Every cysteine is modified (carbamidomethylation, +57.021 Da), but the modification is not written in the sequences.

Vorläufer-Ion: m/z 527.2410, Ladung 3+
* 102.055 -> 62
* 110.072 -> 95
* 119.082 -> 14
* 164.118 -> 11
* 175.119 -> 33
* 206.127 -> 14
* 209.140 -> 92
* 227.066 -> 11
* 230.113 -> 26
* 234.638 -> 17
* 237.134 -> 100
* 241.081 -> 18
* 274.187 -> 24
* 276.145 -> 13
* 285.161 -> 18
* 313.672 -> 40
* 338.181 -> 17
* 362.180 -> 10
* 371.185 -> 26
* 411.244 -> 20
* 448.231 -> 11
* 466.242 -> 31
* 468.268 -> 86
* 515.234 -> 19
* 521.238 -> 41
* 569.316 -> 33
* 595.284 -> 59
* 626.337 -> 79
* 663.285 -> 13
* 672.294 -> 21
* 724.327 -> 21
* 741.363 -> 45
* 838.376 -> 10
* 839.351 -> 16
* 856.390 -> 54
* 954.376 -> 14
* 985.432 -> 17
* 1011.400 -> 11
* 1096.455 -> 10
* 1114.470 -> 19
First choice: HVTQEEDDGTGHVR, probability 99%
Modified residues: none; Molecular formula: C63H98N22O26; Precursor mass error: -0.7 ppm; Matched intensity: 93%; Neutral mass: 1578.701 Da; Residues whose order the peaks leave open: H1-V2
Fragment matches:
* 102.055 -> 62 = immonium E
* 110.072 -> 95 = immonium H
* 119.082 -> 14 = none
* 164.118 -> 11 = none
* 175.119 -> 33 = y1
* 206.127 -> 14 = y3++
* 209.140 -> 92 = a2
* 227.066 -> 11 = none
* 230.113 -> 26 = internal TQ
* 234.638 -> 17 = y4++
* 237.134 -> 100 = b2
* 241.081 -> 18 = none
* 274.187 -> 24 = y2
* 276.145 -> 13 = none
* 285.161 -> 18 = y5++
* 313.672 -> 40 = y6++
* 338.181 -> 17 = b3
* 362.180 -> 10 = y7-H2O++
* 371.185 -> 26 = y7++
* 411.244 -> 20 = y3
* 448.231 -> 11 = b4-H2O
* 466.242 -> 31 = b4
* 468.268 -> 86 = y4
* 515.234 -> 19 = none
* 521.238 -> 41 = precursor-H2O+++
* 569.316 -> 33 = y5
* 595.284 -> 59 = b5
* 626.337 -> 79 = y6
* 663.285 -> 13 = y12-H2O++
* 672.294 -> 21 = y12++
* 724.327 -> 21 = b6
* 741.363 -> 45 = y7
* 838.376 -> 10 = y8-H2O
* 839.351 -> 16 = b7
* 856.390 -> 54 = y8
* 954.376 -> 14 = b8
* 985.432 -> 17 = y9
* 1011.400 -> 11 = b9
* 1096.455 -> 10 = y10-H2O
* 1114.470 -> 19 = y10

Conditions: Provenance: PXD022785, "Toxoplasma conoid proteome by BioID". The sample was obtained from Toxoplasma gondii RH. The study sought to identify conoid-associated proteins in Toxoplasma gondii tachyzoites by proximity biotinylation (BioID). Three apical bait proteins (SAS6L, RNG2, MORN3) were fused to the biotin ligase BirA*, and streptavidin-enriched proteins were compared with those from the untagged parental line by label-free spectral counting. Experimental condition: strain: RH Δku80 TATi; material: tachyzoites; treatment: biotin; dose: 150 µM; time: 24 h; medium: ED1 medium in human foreskin fibroblasts; extract: streptavidin pulldown. The proteins were cleaved with trypsin. Acquisition instrument: Q Exactive.